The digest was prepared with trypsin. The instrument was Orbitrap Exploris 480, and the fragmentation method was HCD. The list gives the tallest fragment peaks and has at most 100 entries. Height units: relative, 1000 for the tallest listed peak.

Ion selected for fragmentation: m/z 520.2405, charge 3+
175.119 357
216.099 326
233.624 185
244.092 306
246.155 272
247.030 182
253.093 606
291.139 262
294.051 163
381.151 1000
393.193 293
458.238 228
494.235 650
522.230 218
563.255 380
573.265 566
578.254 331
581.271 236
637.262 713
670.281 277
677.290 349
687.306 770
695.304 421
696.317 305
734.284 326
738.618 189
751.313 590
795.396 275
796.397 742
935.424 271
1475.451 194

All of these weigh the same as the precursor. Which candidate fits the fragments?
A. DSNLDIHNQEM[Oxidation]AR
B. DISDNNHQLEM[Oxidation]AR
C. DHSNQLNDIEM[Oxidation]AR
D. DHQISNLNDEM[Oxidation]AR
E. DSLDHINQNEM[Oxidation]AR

D: DHQISNLNDEM[Oxidation]AR.

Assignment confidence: probable
Fragment matches: 175.119 = y1, 246.155 = y2, 253.093 = b2, 291.139 = b5++, 381.151 = b3, 393.193 = y3, 458.238 = y4-CH4SO, 494.235 = b4, 522.230 = y4, 563.255 = b5-H2O, 573.265 = y5-CH4SO, 581.271 = b5, 637.262 = y5, 677.290 = b6-H2O, 687.306 = y6-CH4SO, 695.304 = b6, 734.284 = y6-NH3, 751.313 = y6